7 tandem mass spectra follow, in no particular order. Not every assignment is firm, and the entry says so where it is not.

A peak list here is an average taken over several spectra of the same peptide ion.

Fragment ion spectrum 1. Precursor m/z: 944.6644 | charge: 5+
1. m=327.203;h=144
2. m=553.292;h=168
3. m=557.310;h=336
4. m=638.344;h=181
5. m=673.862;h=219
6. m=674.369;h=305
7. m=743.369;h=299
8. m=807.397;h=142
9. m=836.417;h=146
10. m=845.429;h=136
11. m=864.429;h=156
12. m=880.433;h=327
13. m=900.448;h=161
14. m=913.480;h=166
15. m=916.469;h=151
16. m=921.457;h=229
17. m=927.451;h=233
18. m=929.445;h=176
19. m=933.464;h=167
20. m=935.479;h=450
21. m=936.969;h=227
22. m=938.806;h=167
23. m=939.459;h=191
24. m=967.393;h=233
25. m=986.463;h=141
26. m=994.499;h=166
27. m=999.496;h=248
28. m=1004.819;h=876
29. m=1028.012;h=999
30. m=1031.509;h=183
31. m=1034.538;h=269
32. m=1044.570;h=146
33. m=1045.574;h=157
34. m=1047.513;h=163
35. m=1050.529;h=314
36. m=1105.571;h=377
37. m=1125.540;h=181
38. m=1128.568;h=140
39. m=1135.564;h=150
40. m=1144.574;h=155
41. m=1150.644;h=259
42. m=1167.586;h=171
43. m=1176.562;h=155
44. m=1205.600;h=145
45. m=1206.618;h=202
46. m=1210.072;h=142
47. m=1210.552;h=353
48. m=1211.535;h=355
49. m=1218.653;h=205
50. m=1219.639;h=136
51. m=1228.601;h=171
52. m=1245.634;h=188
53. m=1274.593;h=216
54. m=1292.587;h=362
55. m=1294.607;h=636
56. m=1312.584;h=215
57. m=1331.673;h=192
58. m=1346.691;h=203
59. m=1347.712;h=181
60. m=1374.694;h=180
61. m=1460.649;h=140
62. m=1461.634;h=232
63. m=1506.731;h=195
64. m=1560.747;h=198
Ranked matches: {"LNNQGHSIGIALGAC[Carbamidomethyl]TVPAAGKPSFTLADN[Deamidated]EMEFGVGIHGEPGIDR": "90%"}
Modified residues: carbamidomethylation on C15 and deamidation on N30 | Molecular formula: C204H320N58O67S2 | Cleavages seen: 16 of 45
Peak identities: 557.310 [y5], 743.369 [y7 +GE], 880.433 [y8 +H], 1050.529 [y10 +GI], 1206.618 [y12 +GV], 807.397 [y15++ +MEF], 929.445 [y17++ +N[Deamidated]E], 1205.600 [y35+++], 864.429 [b8], 921.457 [b9 +G], 1034.538 [b10 +I], 1105.571 [b11 +A], 553.292 [b11++], 1218.653 [b12 +L], 638.344 [b13++ +G], 1346.691 [b14 +A], 673.862 [b14++], 1506.731 [b15 +C[Carbamidomethyl]], 916.469 [b28+++], 845.429 [b17-NH3++], 327.203 [GVGI internal], 674.369 [b14++ isotope], 1219.639 [b12 isotope], 1347.712 [b14 isotope]

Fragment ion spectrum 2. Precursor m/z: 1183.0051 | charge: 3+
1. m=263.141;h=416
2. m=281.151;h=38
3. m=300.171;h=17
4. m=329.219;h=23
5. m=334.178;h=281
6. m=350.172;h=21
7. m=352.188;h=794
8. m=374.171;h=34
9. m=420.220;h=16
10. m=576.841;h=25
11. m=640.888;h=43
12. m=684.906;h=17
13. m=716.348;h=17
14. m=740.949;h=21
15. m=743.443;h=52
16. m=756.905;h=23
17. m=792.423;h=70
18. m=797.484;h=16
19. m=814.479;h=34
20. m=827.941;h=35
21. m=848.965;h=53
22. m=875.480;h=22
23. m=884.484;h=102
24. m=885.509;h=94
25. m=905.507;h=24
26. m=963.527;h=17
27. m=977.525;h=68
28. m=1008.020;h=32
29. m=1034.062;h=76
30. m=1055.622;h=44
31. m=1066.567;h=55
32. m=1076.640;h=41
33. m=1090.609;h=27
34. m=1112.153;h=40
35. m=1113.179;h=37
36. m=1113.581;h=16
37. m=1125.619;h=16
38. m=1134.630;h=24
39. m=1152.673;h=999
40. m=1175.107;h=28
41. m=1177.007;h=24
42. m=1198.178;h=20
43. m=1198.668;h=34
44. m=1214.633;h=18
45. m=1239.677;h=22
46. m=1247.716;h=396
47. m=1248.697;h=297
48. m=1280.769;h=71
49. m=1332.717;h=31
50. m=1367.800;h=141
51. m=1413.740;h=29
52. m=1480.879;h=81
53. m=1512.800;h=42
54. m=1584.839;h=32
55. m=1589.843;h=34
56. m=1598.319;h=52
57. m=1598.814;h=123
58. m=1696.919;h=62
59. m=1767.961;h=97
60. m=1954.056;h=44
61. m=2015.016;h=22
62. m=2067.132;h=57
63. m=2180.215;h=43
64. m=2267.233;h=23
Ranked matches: {"LTGVSEELGATRAQVALAWLLSKPGIAAPIIGTSR": "99%"}
Modified residues: none | Molecular formula: C159H268N44O47 | Cleavages seen: 17 of 34
Peak identities: 420.220 [y4], 743.443 [y7 +PII], 814.479 [y8 +A], 885.509 [y9 +A], 1055.622 [y11 +GI], 1152.673 [y12 +P], 576.841 [y12++], 1280.769 [y13 +K], 640.888 [y13++], 1367.800 [y14 +S], 1480.879 [y15 +L], 740.949 [y15++], 797.484 [y16++ +L], 716.348 [b7], 1214.633 [b12], 1413.740 [b14 +AQ], 1512.800 [b15 +V], 756.905 [b15++], 792.423 [b16++ +A], 1696.919 [b17 +L], 848.965 [b17++], 1767.961 [b18 +A], 884.484 [b18++], 1954.056 [b19 +W], 977.525 [b19++], 2067.132 [b20 +L], 1034.062 [b20++], 2180.215 [b21 +L], 1090.609 [b21++], 2267.233 [b22 +S], 1198.178 [b23++ +K], 875.480 [b18-H2O++], 1125.619 [b22-NH3++], 1177.007 [parent-H2O+++], 300.171 [WL internal], 329.219 [LSK internal], 1198.668 [b23++ isotope]

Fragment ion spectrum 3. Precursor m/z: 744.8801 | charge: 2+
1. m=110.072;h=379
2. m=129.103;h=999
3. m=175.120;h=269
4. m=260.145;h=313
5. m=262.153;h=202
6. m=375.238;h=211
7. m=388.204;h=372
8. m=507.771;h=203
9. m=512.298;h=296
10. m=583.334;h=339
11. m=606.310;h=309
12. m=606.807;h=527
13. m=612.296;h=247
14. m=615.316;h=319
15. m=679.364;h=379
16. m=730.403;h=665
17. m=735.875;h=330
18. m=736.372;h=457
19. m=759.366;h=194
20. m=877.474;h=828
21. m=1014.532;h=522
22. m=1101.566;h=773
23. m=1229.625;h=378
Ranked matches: {"MKQSHFFAHLSR": "99%"}
Modified residues: none | Molecular formula: C67H101N21O16S | Cleavages seen: 11 of 11
Peak identities: 175.120 [y1 +R], 262.153 [y2 +S], 375.238 [y3 +L], 512.298 [y4 +H], 583.334 [y5 +A], 730.403 [y6 +F], 877.474 [y7 +F], 1014.532 [y8 +H], 507.771 [y8++], 1101.566 [y9 +S], 1229.625 [y10 +Q], 615.316 [y10++], 679.364 [y11++ +K], 260.145 [b2 +MK], 388.204 [b3 +Q], 612.296 [b5 +SH], 759.366 [b6 +F], 606.310 [y10-H2O++], 606.807 [y10-NH3++], 735.875 [parent-H2O++], 736.372 [parent-NH3++], 110.072 [immonium H]

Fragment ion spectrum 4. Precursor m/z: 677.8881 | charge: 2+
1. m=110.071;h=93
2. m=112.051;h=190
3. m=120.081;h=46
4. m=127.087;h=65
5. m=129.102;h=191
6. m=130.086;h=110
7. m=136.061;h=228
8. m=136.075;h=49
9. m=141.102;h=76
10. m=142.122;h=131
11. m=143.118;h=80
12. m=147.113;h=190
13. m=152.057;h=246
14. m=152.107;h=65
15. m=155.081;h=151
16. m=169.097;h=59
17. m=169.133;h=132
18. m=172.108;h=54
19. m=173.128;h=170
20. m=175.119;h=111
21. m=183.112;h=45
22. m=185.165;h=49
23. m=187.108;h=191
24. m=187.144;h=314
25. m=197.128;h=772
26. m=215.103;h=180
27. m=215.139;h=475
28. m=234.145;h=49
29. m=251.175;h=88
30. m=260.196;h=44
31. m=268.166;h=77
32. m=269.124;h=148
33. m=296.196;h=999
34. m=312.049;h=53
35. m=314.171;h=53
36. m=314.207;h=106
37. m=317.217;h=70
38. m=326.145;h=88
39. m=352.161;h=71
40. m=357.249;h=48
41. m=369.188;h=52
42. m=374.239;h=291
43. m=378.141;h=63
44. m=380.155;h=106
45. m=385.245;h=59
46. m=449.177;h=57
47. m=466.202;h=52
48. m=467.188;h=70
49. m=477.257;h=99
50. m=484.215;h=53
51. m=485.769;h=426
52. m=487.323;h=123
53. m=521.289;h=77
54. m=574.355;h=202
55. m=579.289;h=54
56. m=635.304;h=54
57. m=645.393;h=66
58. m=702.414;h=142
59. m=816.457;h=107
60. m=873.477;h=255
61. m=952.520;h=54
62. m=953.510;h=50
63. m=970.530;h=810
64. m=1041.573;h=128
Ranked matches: {"LTVAPGNGASIGGLK": "99%"}
Modified residues: none | Molecular formula: C59H103N17O19 | Cleavages seen: 13 of 14
Peak identities: 147.113 [y1 +K], 260.196 [y2 +L], 317.217 [y3 +G], 374.239 [y4 +G], 487.323 [y5 +I], 574.355 [y6 +S], 645.393 [y7 +A], 702.414 [y8 +G], 816.457 [y9 +N], 873.477 [y10 +G], 970.530 [y11 +P], 485.769 [y11++], 1041.573 [y12 +A], 521.289 [y12++], 215.139 [b2 +LT], 314.207 [b3 +V], 385.245 [b4 +A], 129.102 [y1-H2O], 130.086 [y1-NH3], 952.520 [y11-H2O], 953.510 [y11-NH3], 477.257 [y11-NH3++], 197.128 [b2-H2O], 296.196 [b3-H2O], 187.144 [a2], 357.249 [a4], 127.087 [PG-CO internal], 141.102 [AP-CO internal], 155.081 [PG internal], 169.097 [AP internal], 268.166 [VAP internal], 269.124 [PGN internal], 326.145 [PGNG internal], 484.215 [PGNGAS internal]

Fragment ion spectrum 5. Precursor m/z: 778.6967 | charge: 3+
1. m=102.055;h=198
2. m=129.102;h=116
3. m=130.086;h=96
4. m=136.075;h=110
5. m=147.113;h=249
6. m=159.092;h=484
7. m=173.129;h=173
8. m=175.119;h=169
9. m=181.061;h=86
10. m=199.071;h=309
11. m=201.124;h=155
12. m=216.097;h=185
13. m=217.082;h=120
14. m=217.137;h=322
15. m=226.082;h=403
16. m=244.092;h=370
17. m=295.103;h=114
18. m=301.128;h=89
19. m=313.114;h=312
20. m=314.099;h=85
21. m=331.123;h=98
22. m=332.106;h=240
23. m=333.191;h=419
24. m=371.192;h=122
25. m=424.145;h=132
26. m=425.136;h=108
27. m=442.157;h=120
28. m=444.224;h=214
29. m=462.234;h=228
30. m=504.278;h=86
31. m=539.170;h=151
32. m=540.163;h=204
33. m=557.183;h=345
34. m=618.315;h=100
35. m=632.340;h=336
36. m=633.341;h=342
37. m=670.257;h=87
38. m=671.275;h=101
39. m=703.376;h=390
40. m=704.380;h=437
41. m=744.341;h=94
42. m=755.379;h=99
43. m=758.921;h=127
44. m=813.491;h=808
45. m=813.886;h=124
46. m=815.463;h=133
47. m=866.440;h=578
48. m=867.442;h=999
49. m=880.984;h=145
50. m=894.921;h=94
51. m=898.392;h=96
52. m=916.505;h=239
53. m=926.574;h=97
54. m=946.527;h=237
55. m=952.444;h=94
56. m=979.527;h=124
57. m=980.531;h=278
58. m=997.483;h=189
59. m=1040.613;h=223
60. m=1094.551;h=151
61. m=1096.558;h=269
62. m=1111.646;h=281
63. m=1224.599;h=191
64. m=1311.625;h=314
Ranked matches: {"MIWNYAGN[Deamidated]C[Carbamidomethyl]LINQHSEINR": "50%", "MIWN[Deamidated]YAGNC[Carbamidomethyl]LINQHSEINR": "35%", "something else": "15%"}
The site of the modification is ambiguous.
Peak identities for the leading candidate: 175.119 [y1 +R], 618.315 [y5], 755.379 [y6 +H], 997.483 [y8 +NQ], 813.886 [y14++], 952.444 [y16++ +NY], 217.137 [a2], 102.055 [immonium E], 136.075 [immonium Y], 159.092 [immonium W]

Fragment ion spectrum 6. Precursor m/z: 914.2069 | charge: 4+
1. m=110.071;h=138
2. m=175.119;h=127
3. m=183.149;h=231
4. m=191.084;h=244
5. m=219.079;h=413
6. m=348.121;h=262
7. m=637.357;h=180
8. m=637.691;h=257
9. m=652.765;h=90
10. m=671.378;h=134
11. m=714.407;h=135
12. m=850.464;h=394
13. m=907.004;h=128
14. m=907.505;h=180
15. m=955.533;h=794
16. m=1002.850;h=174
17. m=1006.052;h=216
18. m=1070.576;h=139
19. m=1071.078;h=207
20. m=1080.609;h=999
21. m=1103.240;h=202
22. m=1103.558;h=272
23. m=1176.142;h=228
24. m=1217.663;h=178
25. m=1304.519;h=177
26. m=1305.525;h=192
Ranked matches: {"M[Oxidation]AEGPFPEHYEPIETPLGTNPLHPNVVSNPVVR": "90%"}
Modified residues: oxidation on M1 | Molecular formula: C164H249N43O50S | Cleavages seen: 13 of 32
Peak identities: 175.119 [y1 +R], 671.378 [y6], 1080.609 [y10], 1217.663 [y11 +H], 714.407 [y13++ +PL], 850.464 [y16++ +GTN], 907.004 [y17++ +L], 955.533 [y18++ +P], 637.357 [y18+++], 1006.052 [y19++ +T], 1070.576 [y20++ +E], 219.079 [b2 +M[Oxidation]A], 348.121 [b3 +E], 1304.519 [b11], 652.765 [b11++], 191.084 [a2], 110.071 [immonium H], 637.691 [y18+++ isotope], 907.505 [y17++ isotope], 1071.078 [y20++ isotope], 1305.525 [b11 isotope]

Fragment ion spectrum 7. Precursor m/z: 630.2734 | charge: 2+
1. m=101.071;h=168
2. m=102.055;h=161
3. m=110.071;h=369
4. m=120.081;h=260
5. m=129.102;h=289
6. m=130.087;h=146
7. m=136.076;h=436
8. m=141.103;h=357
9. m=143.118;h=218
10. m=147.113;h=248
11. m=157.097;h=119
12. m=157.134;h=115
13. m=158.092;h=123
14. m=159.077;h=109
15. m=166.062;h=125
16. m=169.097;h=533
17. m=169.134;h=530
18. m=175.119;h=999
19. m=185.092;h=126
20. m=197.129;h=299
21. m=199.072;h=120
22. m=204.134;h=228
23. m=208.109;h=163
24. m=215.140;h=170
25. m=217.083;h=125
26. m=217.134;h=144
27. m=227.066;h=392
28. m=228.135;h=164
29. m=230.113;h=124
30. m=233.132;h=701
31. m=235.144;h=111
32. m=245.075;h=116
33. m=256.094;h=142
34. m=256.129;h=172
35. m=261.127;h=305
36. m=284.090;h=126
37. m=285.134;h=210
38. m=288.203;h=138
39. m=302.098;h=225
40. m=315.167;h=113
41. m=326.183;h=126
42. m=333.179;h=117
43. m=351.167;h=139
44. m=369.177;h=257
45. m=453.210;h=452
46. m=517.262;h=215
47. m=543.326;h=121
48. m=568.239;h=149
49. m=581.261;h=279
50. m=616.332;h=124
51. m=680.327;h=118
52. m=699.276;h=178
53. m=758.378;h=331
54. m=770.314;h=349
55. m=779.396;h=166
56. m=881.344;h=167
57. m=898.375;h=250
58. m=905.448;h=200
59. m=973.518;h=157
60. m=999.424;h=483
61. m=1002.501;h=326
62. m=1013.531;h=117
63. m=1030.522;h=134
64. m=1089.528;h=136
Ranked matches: {"M[Oxidation]LTQAMDYDR": "99%"}
Modified residues: oxidation on M1 | Molecular formula: C51H82N14O19S2 | Cleavages seen: 7 of 9
Peak identities: 175.119 [y1 +R], 453.210 [y3 +YD], 568.239 [y4 +D], 699.276 [y5 +M], 770.314 [y6 +A], 898.375 [y7 +Q], 999.424 [y8 +T], 261.127 [b2 +M[Oxidation]L], 158.092 [y1-NH3], 881.344 [y7-NH3], 197.129 [b2-CH4SO], 233.132 [a2], 101.071 [immonium Q], 136.076 [immonium Y]

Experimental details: Taxon: Escherichia coli. Note that fragmentation was by HCD.